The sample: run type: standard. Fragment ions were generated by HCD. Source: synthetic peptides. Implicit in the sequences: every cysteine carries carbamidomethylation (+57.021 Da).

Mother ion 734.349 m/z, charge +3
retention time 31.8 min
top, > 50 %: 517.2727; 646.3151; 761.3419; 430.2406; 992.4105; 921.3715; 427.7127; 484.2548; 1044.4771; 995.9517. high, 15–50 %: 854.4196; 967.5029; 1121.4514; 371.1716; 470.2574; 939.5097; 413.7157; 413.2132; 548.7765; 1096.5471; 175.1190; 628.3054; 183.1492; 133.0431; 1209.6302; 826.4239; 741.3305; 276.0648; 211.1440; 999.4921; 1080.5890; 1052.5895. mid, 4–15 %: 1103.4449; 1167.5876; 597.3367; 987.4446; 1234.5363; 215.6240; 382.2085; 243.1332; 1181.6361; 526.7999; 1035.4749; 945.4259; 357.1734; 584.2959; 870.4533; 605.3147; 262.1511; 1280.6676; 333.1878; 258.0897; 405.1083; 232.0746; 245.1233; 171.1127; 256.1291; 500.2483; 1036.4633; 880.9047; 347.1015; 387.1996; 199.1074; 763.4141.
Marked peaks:
- 175.12: y1
- 262.15: y2
- 333.19: y3
- 430.24: y4
- 215.62: y4²⁺
- 517.27: y5
- 646.32: y6
- 761.34: y7
- 921.37: y8
- 992.41: y9
- 1121.45: y10
- 1234.54: y11
- 880.90: y15²⁺
- 945.43: y16²⁺
- 995.95: y17²⁺
- 1044.48: y18²⁺
- 211.14: b2
- 597.34: b5
- 854.42: b7
- 427.71: b7²⁺
- 967.50: b8
- 484.25: b8²⁺
- 1080.59: b9
- 1209.63: b10
- 605.31: b10²⁺
- 1280.67: b11
- 245.12: y2-NH3
- 413.21: y4-NH3
- 500.25: y5-NH3
- 628.31: y6-H2O
- 1103.44: y10-H2O
- 987.44: y17-NH3²⁺
- 1035.47: y18-H2O²⁺
- 183.15: a2
- 826.42: a7
- 939.51: a8
- 1052.59: a9
- 1181.64: a10
- 171.11: internal PT-CO
- 199.11: internal PT
- 232.07: internal AC
- 243.13: internal LE
- 256.13: internal SPA
- 258.09: internal PC
- 276.06: internal CD
- 347.10: internal ACD
- 371.17: internal PCL
- 387.20: internal TER
- 405.11: internal CDE
- 741.33: internal PTERPC
- 133.04: Imm-C(cam)
Candidate: LPTERPCLLEACDESPASR 0.99
Mods: only the fixed ones
Share of listed intensity explained: 87%
Precursor neutral mass: 2200.025 Da